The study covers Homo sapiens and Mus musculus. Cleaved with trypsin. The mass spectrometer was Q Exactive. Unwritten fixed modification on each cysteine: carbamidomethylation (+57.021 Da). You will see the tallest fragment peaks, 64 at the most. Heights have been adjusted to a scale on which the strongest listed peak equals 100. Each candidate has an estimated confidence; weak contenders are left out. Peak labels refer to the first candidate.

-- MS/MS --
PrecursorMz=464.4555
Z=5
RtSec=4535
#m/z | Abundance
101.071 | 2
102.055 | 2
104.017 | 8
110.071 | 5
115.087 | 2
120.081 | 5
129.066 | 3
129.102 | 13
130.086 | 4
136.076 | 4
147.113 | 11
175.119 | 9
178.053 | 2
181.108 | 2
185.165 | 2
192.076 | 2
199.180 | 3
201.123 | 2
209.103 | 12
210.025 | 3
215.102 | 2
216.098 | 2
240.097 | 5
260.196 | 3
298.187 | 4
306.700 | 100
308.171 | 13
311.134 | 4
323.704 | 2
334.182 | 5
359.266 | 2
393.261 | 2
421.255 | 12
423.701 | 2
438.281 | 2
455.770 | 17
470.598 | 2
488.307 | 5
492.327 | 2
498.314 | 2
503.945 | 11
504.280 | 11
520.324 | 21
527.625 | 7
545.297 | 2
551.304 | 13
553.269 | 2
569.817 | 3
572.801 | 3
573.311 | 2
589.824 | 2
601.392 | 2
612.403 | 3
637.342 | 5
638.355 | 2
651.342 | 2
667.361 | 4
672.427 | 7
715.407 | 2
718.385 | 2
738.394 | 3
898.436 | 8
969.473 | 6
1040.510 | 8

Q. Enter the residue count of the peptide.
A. 21 residues.

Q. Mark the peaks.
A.
175.119 y1
306.700 y5++
569.817 y10++
503.945 y13+++
527.625 y14+++
551.304 y15+++
209.103 b2
308.171 b3
421.255 b4
520.324 b5
667.361 b6
334.182 b6++
738.394 b7
498.314 y4-NH3
298.187 y5-NH3++
181.108 a2
393.261 a4
492.327 a5
201.123 internal SI
216.098 internal TN
438.281 internal PALR
110.071 imm. H
504.280 y13+++ iso1

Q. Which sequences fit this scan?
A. AHVIVM(+15.99)AATNRPNSIDPALRR
Estimated confidence: 0.99

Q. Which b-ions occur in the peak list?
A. b2, b3, b4, b5, b6 and b7.

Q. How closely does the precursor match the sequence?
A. The calculated m/z comes out at 464.4560, for an error of -1.1 ppm.

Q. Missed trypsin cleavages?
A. Missed after R20; count 1.